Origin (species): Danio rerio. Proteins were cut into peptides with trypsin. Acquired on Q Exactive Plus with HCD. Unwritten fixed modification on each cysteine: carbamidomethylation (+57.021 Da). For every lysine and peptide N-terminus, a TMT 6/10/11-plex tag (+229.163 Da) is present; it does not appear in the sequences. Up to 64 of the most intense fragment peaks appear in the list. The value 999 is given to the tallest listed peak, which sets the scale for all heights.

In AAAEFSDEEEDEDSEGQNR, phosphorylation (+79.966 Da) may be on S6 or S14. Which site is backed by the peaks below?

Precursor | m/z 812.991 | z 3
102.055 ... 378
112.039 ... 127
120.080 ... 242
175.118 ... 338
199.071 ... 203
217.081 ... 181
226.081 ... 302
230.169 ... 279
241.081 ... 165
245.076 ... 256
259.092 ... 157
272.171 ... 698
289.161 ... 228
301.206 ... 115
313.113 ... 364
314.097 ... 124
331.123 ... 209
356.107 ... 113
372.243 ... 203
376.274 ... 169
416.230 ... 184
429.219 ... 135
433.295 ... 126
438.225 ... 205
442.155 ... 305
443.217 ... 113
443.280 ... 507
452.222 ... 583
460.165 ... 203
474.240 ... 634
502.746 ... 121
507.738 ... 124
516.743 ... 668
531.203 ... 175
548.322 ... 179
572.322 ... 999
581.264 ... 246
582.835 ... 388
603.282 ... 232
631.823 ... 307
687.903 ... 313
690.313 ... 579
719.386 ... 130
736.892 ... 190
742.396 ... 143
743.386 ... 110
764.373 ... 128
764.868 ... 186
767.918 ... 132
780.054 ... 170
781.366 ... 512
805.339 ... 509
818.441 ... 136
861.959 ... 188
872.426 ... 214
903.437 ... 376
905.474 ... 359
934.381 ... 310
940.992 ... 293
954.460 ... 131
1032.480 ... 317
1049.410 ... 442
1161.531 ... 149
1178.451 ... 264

Answer: S6 (AAAEFS[Phospho]DEEEDEDSEGQNR). y6+ at 690.313, y7+ at 805.339 and y9+ at 1049.410 can be explained by S6 but not by S14.

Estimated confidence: confident
Fragment assignments: E immonium at 102.06 | F immonium at 120.08 | y1+ at 175.12 | whole tag at 230.17 | y2+ at 289.16 | b1+ at 301.21 | b2+ at 372.24 | b3+ at 443.28 | y4+ at 474.24 | b4+ at 572.32 | y5+ at 603.28 | y6+ at 690.31 | b5+ at 719.39 | y7+ at 805.34 | b7-H3PO4+ at 903.44 | y8+ at 934.38 | b8-H3PO4+ at 1032.48 | y9+ at 1049.41 | b9-H3PO4+ at 1161.53 | y10+ at 1178.45